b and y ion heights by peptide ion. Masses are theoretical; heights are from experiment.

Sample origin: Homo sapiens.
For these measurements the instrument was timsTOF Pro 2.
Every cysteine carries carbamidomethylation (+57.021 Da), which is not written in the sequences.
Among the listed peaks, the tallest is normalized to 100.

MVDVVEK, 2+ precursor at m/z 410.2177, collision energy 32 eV
231.116	48	b2
276.155	100	y2
375.224	86	y3
474.292	53	y4
589.319	51	y5

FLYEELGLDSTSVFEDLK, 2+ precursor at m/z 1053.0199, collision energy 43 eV
261.160	58	b2
375.224	48	y3
424.223	15	b3
504.266	37	y4
553.266	89	b4
651.335	100	y5
682.308	70	b5
750.403	21	y6
795.392	57	b6
837.435	50	y7
852.414	32	b7
938.483	32	y8
965.498	41	b8
1025.515	7	y9
1080.525	8	b9
1140.542	77	y10
1253.626	24	y11
1310.647	38	y12
1355.637	33	b12
1423.731	32	y13
1552.774	26	y14

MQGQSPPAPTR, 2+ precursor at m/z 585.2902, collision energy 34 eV
317.128	10	b3
373.219	13	y3
445.186	14	b4
532.218	18	b5
541.309	26	y5
629.271	18	b6
638.362	42	y6
725.394	52	y7
853.453	36	y8
910.474	100	y9
1038.533	11	y10

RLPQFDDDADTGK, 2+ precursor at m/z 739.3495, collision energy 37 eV
305.182	96	y3
420.209	100	y4
491.246	74	y5
495.304	63	b4
606.273	48	y6
642.372	11	b5
757.399	50	b6
836.327	12	y8
872.426	31	b7
983.395	28	y9
987.453	45	b8
1173.517	49	b10
1208.507	9	y11

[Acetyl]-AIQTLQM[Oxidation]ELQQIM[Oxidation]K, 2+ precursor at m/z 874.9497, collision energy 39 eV
535.291	56	y4
569.329	52	b5
697.388	46	b6
776.433	55	y6
905.476	67	y7
1052.511	100	y8
1180.570	44	y9

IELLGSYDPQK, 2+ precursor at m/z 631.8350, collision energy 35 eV
243.134	16	b2
275.171	6	y2
356.218	31	b3
372.224	60	y3
469.302	17	b4
487.251	32	y4
613.356	25	b6
650.314	9	y5
737.346	10	y6
776.419	10	b7
794.368	100	y7
891.446	25	b8
907.452	30	y8
1020.536	28	y9
1149.579	25	y10

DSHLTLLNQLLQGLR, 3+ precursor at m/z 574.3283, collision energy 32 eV
340.125	42	b3
345.224	100	y3
453.209	33	b4
473.283	48	y4
554.257	59	b5
586.367	72	y5
667.341	36	b6
699.451	24	y6
780.425	18	b7
827.510	17	y7
894.468	62	b8
941.553	20	y8
1022.527	22	b9
1135.611	40	b10

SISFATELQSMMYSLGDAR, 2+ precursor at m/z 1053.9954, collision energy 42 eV
418.204	88	y4
531.289	94	y5
607.309	100	b6
618.321	26	y6
736.351	58	b7
781.384	26	y7
849.435	60	b8
912.424	94	y8
977.494	58	b9
1043.465	58	y9
1064.526	32	b10
1130.497	59	y10
1258.555	58	y11
1326.607	35	b12
1601.730	12	y14